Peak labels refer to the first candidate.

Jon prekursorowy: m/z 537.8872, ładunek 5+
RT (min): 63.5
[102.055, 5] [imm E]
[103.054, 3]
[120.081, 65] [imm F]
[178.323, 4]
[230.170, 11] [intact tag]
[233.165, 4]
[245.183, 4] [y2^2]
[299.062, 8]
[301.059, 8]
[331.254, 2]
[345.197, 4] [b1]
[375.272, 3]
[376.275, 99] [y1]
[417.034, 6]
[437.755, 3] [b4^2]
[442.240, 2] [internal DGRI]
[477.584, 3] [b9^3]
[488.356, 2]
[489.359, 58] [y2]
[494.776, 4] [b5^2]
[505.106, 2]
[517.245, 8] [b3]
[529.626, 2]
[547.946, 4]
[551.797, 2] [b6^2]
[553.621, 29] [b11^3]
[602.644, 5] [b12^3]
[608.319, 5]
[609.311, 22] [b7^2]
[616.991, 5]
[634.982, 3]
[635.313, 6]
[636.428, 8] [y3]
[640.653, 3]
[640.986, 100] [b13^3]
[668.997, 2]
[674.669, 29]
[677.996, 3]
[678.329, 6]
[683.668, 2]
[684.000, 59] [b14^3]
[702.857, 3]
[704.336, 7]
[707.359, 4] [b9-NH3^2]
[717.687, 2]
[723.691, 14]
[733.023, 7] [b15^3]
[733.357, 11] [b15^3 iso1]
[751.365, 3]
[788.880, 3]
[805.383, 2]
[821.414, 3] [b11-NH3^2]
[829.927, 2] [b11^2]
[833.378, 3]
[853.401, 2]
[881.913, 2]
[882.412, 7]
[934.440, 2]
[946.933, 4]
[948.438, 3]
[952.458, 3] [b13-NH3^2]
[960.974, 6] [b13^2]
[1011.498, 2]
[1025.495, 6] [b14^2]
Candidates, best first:
  (tmt)-DGDK(tmt)NNDGRIDFDEFLK(tmt) - 99%
PTMs: a TMT 6/10/11-plex tag on the N-terminus, a TMT 6/10/11-plex tag on K4 and a TMT 6/10/11-plex tag on K17 | Molecular formula: C109[13C]12H188N27[15N]3O38 | From protein: Troponin C, skeletal muscle (Tnnc2, P20801) | Order taken from the database: G2-D3, G8-R9, I10-D11

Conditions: Sample: Mus musculus. Recorded for this sample: strain: C57BL/6J; material: quadriceps muscle; extract: TiO2 phosphopeptide enrichment (acetyl-lysine flow-through); sex: female; mixed groups: young, aged, aged + Corylin, pooled reference. Digestion: trypsin. Instrument = Orbitrap Fusion Lumos.